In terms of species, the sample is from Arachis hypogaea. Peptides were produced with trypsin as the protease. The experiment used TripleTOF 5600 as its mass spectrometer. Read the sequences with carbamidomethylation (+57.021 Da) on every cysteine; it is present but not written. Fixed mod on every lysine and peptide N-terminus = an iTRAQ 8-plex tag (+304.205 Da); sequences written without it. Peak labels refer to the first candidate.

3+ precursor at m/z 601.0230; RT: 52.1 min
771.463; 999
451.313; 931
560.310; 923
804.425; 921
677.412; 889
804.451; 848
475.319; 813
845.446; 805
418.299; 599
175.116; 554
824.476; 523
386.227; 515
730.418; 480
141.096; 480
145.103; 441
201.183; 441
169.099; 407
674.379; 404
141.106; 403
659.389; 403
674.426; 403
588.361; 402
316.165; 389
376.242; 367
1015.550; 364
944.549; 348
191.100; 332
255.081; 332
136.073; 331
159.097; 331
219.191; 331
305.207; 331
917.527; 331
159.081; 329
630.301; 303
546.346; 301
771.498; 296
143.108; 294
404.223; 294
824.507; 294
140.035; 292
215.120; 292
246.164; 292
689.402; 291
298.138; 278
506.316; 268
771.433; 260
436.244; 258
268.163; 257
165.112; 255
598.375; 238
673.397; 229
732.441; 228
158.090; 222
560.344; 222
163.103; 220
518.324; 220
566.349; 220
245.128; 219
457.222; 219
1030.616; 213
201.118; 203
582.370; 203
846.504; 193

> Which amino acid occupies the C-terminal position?
R, that is, arginine.

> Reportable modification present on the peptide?
No, nothing to report.

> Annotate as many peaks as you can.
175.116 y1 +R | 506.316 y4 +FLA | 771.463 y7 +PPA | 386.227 y7^2 | 475.319 b2 +AV | 689.402 b4 +VD | 804.451 b5 +D | 917.527 b6 +I | 1030.616 b7 +L | 158.090 y1-17 | 560.310 y5-17 | 316.165 int(PAF)

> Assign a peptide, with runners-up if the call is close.
AVVDDILPPAFLAR
How sure: near certain

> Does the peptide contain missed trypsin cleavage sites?
There are none.

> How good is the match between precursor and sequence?
The m/z calculates to 601.0224, so the error is +1.1 ppm.